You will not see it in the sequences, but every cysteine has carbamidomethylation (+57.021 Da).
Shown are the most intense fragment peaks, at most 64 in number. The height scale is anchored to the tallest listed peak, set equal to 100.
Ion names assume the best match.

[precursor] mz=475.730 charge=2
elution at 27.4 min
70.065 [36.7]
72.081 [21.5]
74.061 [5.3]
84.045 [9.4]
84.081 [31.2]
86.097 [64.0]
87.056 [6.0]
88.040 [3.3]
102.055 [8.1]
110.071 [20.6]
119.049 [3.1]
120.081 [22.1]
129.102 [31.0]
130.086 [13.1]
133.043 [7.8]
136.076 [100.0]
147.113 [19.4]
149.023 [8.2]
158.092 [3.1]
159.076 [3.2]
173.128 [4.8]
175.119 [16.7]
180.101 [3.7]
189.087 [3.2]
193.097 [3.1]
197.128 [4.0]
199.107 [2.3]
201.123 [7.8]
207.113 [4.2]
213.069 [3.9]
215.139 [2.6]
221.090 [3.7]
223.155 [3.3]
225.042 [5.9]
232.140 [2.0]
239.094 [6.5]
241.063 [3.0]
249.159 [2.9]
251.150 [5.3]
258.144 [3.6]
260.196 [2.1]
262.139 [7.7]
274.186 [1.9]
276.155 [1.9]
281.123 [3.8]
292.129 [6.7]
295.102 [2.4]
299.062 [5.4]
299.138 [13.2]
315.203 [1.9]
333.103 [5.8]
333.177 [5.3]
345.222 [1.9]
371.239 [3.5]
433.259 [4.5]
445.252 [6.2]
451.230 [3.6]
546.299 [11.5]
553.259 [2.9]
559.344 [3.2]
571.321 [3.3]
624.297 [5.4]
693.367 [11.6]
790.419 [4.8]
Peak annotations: y1 at 175.12; y2 at 274.19; y4 at 445.25; y5 at 546.30; y6 at 693.37; y7 at 790.42; y1-NH3 at 158.09; a1 at 133.04; immonium P at 70.07; immonium V at 72.08; immonium T at 74.06; immonium N at 87.06; immonium F at 120.08
Match: CPFTGNVR (prob. 0.99)
Chemical formula: C40H63N13O12S
Share of listed intensity explained: 25%
Bonds covered: 6 of 7
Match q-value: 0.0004
Organism: Schistosoma mansoni
Neutral mass: 949.445 Da
Order taken from the database: G5-N6

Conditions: The sample derives from Schistosoma mansoni. Conditions of this sample: material: male posterior third (back end); time: adult, 45 days after mouse infection; sex: male. Cleavage enzyme: trypsin.